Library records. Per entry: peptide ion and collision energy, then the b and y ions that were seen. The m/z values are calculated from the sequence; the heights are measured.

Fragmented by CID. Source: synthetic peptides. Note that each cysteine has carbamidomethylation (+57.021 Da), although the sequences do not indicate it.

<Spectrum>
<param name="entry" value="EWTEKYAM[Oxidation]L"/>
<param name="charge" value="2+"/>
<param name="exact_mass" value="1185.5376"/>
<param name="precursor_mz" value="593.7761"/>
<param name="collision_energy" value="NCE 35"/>
<mz>1057.502 1055.450 908.415 871.423 837.378 770.375 674.314 641.333 546.219 529.255 528.229 513.238 436.215 419.193 417.177 350.174 321.170 316.129 279.137</mz>
<i>2 4 17 90 6 52 8 85 8 14 100 60 59 3 4 28 1 19 82</i>
<ion>"y8" "b8" "b7" "y7" "b6" "y6" "b5" "y5" "b4" "y8(2+)" "b8(2+)" "y4" "y7(2+)" "b6(2+)" "b3" "y3" "y5(2+)" "b2" "y2"</ion>
</Spectrum>

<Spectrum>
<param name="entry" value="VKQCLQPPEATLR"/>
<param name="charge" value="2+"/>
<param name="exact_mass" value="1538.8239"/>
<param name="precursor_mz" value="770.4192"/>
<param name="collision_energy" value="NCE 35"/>
<mz>1365.719 1312.668 1252.635 1184.609 1151.588 1080.551 1024.579 951.508 911.495 854.455 783.436 757.403 720.885 686.383 683.363 656.838 629.344 592.808 589.330 516.260 476.258 460.288 456.251 392.222 389.251 379.205 356.229 288.203 228.171</mz>
<i>1 5 1 9 2 3 7 1 17 2 100 30 3 7 1 3 6 1 1 1 1 6 1 1 1 1 3 1 1</i>
<ion>"b12" "y11" "b11" "y10" "b10" "b9" "y9" "b8" "y8" "b7" "y7" "b6" "y12(2+)" "y6" "b12(2+)" "y11(2+)" "b5" "y10(2+)" "y5" "b4" "b8(2+)" "y4" "y8(2+)" "y7(2+)" "y3" "b6(2+)" "b3" "y2" "b2"</ion>
</Spectrum>

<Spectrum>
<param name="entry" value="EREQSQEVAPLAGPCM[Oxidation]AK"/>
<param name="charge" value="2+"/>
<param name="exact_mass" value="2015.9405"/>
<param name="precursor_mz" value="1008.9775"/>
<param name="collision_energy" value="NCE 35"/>
<mz>1887.905 1870.842 1799.805 1731.804 1652.770 1602.761 1492.739 1474.703 1395.686 1387.671 1338.665 1267.628 1259.612 1154.544 1130.570 1057.491 1031.501 986.454 960.464 944.456 935.925 900.406 887.385 866.406 863.411 758.343 750.327 746.873 698.347 694.339 679.290 634.318 630.310 630.284 622.269 577.775 543.252 529.249 525.216 516.254 415.194 365.185 286.151</mz>
<i>1 1 1 3 2 2 1 2 18 3 64 31 5 3 10 100 29 50 84 33 3 4 23 1 4 4 17 1 1 1 30 1 2 2 8 1 3 1 1 1 2 2 1</i>
<ion>"y17" "b17" "b16" "y16" "b15" "y15" "b14" "y14" "b13" "y13" "b12" "b11" "y12" "b10" "y11" "b9" "y10" "b8" "y9" "y17(2+)" "b17(2+)" "b16(2+)" "b7" "y16(2+)" "y8" "b6" "y7" "b14(2+)" "b13(2+)" "y13(2+)" "y6" "b11(2+)" "y12(2+)" "b5" "y5" "b10(2+)" "b4" "b9(2+)" "y4" "y10(2+)" "b3" "y3" "b2"</ion>
</Spectrum>

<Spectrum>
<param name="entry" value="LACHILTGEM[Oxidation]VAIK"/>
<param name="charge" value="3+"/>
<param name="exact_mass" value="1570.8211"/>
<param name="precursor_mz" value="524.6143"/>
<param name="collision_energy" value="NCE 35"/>
<mz>1312.639 1241.602 1090.618 995.498 977.534 866.455 864.450 809.434 763.402 729.876 713.365 708.386 706.380 694.357 656.823 621.305 614.342 595.302 577.338 571.770 498.253 489.270 482.218 433.731 432.728 430.302 405.221 382.205 354.697 353.694 345.159 331.234 298.155 289.173 260.197 241.613 215.655 185.128 166.121 147.113</mz>
<i>1 1 2 1 4 8 58 8 59 41 25 35 16 100 19 11 5 32 19 9 14 12 20 18 46 10 25 31 35 3 4 11 5 1 12 1 1 21 1 1</i>
<ion>"b12" "b11" "y10" "b9" "y9" "b8" "y8" "b7" "y7" "y13(2+)" "b13(2+)" "b6" "y6" "y12(2+)" "b12(2+)" "b11(2+)" "y11(2+)" "b5" "y5" "b10(2+)" "b9(2+)" "y9(2+)" "b4" "b8(2+)" "y8(2+)" "y4" "b7(2+)" "y7(2+)" "b6(2+)" "y6(2+)" "b3" "y3" "b5(2+)" "y5(2+)" "y2" "b4(2+)" "y4(2+)" "b2" "y3(2+)" "y1"</ion>
</Spectrum>

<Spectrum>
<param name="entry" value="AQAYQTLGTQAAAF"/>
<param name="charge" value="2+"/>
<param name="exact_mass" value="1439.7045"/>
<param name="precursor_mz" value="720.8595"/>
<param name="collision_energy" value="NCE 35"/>
<mz>1275.633 1241.616 1204.596 1170.579 1133.559 1062.521 1007.516 934.463 879.457 833.415 778.409 776.394 665.325 663.310 608.304 562.262 507.256 434.203 379.198 308.160 271.140 237.123</mz>
<i>4 1 29 6 10 16 15 12 29 7 18 94 100 14 8 24 11 11 6 3 6 9</i>
<ion>"b13" "y12" "b12" "y11" "b11" "b10" "y10" "b9" "y9" "b8" "y8" "b7" "y7" "b6" "y6" "b5" "y5" "b4" "y4" "y3" "b3" "y2"</ion>
</Spectrum>

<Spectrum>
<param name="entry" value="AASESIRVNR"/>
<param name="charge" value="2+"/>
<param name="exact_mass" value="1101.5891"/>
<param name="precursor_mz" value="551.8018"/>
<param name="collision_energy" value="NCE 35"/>
<mz>1031.559 960.522 928.485 873.490 814.442 744.448 715.373 657.415 559.272 516.283 480.765 464.746 446.188 437.249 388.230 372.727 359.156 358.190 329.211 289.162 230.114 175.119</mz>
<i>1 2 54 3 10 5 19 3 1 8 25 4 4 10 28 100 2 6 7 12 5 18</i>
<ion>"y9" "y8" "b9" "y7" "b8" "y6" "b7" "y5" "b6" "y9(2+)" "y8(2+)" "b9(2+)" "b5" "y7(2+)" "y3" "y6(2+)" "b4" "b7(2+)" "y5(2+)" "y2" "b3" "y1"</ion>
</Spectrum>

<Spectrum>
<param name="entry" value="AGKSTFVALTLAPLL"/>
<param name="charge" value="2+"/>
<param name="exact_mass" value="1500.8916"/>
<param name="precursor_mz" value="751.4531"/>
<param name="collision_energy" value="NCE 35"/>
<mz>1370.804 1257.720 1160.667 1089.630 1057.666 910.597 875.499 811.529 740.492 715.935 691.377 687.424 685.906 629.364 627.408 592.309 580.837 545.319 526.360 488.777 445.241 438.253 413.276 342.239 245.186</mz>
<i>1 9 25 6 2 1 10 2 1 12 15 2 100 40 9 8 5 9 2 3 1 4 6 13 4</i>
<ion>"b14" "b13" "b12" "b11" "y10" "y9" "b9" "y8" "y7" "y14(2+)" "b7" "y13(2+)" "b14(2+)" "b13(2+)" "y6" "b6" "b12(2+)" "b11(2+)" "y5" "b10(2+)" "b5" "b9(2+)" "y4" "y3" "y2"</ion>
</Spectrum>

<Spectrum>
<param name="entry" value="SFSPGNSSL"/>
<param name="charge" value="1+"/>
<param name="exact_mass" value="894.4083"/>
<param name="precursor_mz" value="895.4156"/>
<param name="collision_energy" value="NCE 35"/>
<mz>808.384 764.321 677.289 661.315 590.257 574.283 477.230 476.214 420.209 419.193 322.140 306.166</mz>
<i>1 6 5 41 3 100 1 1 1 1 1 1</i>
<ion>"y8" "b8" "b7" "y7" "b6" "y6" "y5" "b5" "y4" "b4" "b3" "y3"</ion>
</Spectrum>

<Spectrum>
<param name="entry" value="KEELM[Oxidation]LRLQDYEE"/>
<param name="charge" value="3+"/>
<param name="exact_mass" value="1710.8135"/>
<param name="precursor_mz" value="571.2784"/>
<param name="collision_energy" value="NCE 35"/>
<mz>1065.521 1029.576 952.437 916.492 796.336 792.367 782.887 760.391 718.366 683.252 663.324 647.307 636.834 606.782 579.321 555.193 533.264 515.292 500.271 476.722 458.750 440.166 387.187 324.157 277.103 258.145 194.097</mz>
<i>1 1 1 17 1 1 100 1 28 1 1 1 7 1 7 2 1 3 1 1 7 2 1 1 2 1 1</i>
<ion>"y8" "b8" "y7" "b7" "y6" "y12(2+)" "b12(2+)" "b6" "b11(2+)" "y5" "y10(2+)" "b5" "b10(2+)" "y9(2+)" "b9(2+)" "y4" "y8(2+)" "b8(2+)" "b4" "y7(2+)" "b7(2+)" "y3" "b3" "b5(2+)" "y2" "b2" "b3(2+)"</ion>
</Spectrum>

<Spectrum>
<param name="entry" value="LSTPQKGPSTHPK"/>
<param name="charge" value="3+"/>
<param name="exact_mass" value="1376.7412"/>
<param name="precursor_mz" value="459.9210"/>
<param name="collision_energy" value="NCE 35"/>
<mz>997.531 851.473 723.378 712.399 666.357 655.377 632.836 616.325 589.320 569.304 567.799 538.796 527.282 499.269 490.270 482.272 426.240 405.229 399.224 381.224 362.193 356.703 333.682 302.171 285.156 244.166 241.640 201.123 191.116 147.113</mz>
<i>1 1 1 1 1 1 28 3 100 1 7 89 1 1 2 1 1 1 1 14 2 1 2 2 2 3 1 10 1 1</i>
<ion>"b10" "y8" "y7" "b7" "y6" "b6" "y12(2+)" "b12(2+)" "y11(2+)" "y5" "b11(2+)" "y10(2+)" "b5" "b10(2+)" "y9(2+)" "y4" "y8(2+)" "b8(2+)" "b4" "y3" "y7(2+)" "b7(2+)" "y6(2+)" "b3" "y5(2+)" "y2" "y4(2+)" "b2" "y3(2+)" "y1"</ion>
</Spectrum>